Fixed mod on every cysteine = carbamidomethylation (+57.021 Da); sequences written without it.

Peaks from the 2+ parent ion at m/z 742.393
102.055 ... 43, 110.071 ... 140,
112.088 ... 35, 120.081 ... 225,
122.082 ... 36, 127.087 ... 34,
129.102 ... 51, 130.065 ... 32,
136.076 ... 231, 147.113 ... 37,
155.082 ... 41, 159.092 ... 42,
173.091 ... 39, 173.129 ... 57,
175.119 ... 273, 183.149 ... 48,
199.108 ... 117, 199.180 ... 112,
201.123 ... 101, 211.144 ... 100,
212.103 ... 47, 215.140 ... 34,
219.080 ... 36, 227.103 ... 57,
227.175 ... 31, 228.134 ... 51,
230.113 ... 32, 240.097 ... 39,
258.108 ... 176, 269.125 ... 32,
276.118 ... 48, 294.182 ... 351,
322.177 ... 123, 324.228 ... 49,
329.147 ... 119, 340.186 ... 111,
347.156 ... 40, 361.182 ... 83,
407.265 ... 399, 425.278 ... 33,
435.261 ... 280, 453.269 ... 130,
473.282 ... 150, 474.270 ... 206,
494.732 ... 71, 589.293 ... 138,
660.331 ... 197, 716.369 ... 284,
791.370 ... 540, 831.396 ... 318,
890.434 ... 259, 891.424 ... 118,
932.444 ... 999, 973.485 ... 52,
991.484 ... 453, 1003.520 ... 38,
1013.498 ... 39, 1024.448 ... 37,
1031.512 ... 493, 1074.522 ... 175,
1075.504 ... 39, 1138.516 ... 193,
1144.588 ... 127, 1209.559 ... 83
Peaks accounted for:
m/z 175.119: y1 +R
m/z 473.282: y4 +NAL
m/z 716.369: y7 +GAD
m/z 831.396: y8 +N[Deamidated]
m/z 932.444: y9 +T
m/z 1031.512: y10 +V
m/z 1144.588: y11 +L
m/z 227.103: b2 +EP
m/z 340.186: b3 +L
m/z 453.269: b4 +L
m/z 1013.498: y10-H2O
m/z 322.177: b3-H2O
m/z 435.261: b4-H2O
m/z 102.055: a1
m/z 199.108: a2
m/z 425.278: a4
m/z 324.228: PLL internal
m/z 112.088: imm. R-NH3
Rank 1: EPLLVTN[Deamidated]GADNALR - 55%; or EPLLVTNGADN[Deamidated]ALR - 45%
Too few site-determining ions to place the modification firmly.
Species: Homo sapiens

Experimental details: Species of origin: Homo sapiens. The sample: method: Q Exactive, LC-MS/MS. Peptides were generated by digestion with trypsin. Fragmentation was carried out by HCD.